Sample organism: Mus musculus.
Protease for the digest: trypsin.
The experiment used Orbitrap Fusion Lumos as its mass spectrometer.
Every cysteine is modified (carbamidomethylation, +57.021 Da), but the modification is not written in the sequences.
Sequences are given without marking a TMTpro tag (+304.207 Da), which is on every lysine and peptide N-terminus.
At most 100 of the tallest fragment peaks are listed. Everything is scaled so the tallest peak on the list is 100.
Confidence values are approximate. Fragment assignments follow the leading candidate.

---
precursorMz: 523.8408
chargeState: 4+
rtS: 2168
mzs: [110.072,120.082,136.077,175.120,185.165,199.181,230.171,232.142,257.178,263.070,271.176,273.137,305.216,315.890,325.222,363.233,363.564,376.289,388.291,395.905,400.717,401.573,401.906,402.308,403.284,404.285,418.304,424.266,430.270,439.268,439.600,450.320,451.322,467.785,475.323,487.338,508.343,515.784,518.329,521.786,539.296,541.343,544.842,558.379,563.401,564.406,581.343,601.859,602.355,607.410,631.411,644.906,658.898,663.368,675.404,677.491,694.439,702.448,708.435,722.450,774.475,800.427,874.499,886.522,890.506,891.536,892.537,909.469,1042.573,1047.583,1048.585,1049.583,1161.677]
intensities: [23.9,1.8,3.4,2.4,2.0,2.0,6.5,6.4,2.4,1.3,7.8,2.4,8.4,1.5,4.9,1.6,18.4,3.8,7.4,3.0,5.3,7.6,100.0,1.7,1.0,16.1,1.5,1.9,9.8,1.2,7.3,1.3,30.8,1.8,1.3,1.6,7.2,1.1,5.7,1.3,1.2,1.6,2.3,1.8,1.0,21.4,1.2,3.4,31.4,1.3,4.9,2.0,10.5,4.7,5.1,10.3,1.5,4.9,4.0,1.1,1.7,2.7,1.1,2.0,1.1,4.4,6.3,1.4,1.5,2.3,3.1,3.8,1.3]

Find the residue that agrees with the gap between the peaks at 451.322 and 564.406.
A difference of 113.084 is observed; it matches leucine or isoleucine (L/I), residue mass 113.084.

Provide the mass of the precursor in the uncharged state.
2091.334 Da, obtained as 4 × (m/z − 1.00728).

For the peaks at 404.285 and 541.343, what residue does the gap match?
The interval measures 137.058 and matches histidine (H), residue mass 137.059.

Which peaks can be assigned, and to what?
451.322 -> y1 +K, 564.406 -> y2 +L, 677.491 -> y3 +L, 404.285 -> b1 +V, 541.343 -> b2 +H, 271.176 -> b2++, 325.222 -> b3+++ +K, 544.842 -> b4++ +D, 363.564 -> b4+++, 602.355 -> b5++ +D, 401.906 -> b5+++, 658.898 -> b6++ +L, 439.600 -> b6+++, 708.435 -> b7++ +V, 376.289 -> a1, 663.368 -> KDD internal, 800.427 -> HKDD internal, 110.072 -> immonium H, 305.216 -> tag ion

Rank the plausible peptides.
VHKDDLVLLK
Match probability: 99%